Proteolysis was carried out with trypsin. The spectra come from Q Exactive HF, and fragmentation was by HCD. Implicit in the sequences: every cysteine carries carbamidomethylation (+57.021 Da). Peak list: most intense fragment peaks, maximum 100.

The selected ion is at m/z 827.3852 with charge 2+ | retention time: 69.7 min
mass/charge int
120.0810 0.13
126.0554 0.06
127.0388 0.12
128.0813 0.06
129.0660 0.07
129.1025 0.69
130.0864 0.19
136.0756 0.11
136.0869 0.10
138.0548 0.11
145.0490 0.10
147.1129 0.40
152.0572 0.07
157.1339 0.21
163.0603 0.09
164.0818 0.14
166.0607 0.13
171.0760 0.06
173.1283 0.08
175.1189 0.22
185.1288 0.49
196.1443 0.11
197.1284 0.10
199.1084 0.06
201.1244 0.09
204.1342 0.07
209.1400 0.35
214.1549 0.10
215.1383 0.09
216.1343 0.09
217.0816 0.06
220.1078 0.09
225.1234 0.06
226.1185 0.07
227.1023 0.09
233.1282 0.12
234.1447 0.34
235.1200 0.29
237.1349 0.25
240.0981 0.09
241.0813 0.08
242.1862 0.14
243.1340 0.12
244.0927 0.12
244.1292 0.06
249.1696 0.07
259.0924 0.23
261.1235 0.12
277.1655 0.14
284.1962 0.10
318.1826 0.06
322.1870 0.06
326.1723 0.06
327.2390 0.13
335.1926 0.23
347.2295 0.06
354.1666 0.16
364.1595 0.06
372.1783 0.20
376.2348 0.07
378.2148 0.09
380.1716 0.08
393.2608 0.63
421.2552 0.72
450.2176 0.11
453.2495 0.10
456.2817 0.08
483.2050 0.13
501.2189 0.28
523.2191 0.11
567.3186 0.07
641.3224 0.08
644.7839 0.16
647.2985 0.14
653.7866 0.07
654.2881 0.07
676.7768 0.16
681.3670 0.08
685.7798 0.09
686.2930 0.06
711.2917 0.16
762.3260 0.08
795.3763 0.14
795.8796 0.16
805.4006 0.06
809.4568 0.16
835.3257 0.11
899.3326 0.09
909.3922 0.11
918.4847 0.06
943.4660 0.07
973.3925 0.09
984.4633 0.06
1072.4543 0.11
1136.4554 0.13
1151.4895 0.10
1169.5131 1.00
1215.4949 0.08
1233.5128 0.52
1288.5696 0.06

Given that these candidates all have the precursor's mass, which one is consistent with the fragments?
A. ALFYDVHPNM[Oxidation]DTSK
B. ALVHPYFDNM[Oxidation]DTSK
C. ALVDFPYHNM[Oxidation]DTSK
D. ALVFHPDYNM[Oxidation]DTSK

ALVHPYFDNM[Oxidation]DTSK (B). A count of matched b and y ions gives 7 for A, 14 for B, 9 for C and 9 for D.

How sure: high
Explained peaks: y(1) = 147.1129, y(2) = 234.1447, y(3) = 335.1926, y(4) = 450.2176, y(6) = 711.2917, y(8) = 973.3925, y(9) = 1136.4554, y(10) = 1233.5128, y(11)²⁺ = 685.7798, b(2) = 185.1288, b(3) = 284.1962, b(4) = 421.2552, b(6) = 681.3670, b(8) = 943.4660, y(1)-H2O = 129.1025, y(1)-NH3 = 130.0864, y(2)-H2O = 216.1343, y(6)-CH4SO = 647.2985, y(7)-CH4SO = 762.3260, y(8)-CH4SO = 909.3922, y(9)-CH4SO = 1072.4543, y(10)-CH4SO = 1169.5131, y(10)-H2O = 1215.4949, y(11)-CH4SO²⁺ = 653.7866, y(11)-H2O²⁺ = 676.7768, a(2) = 157.1339, a(4) = 393.2608, internal PYFD = 523.2191, Imm-F = 120.0810, Imm-Y = 136.0756, y(11)-CH4SO²⁺ iso1 = 654.2881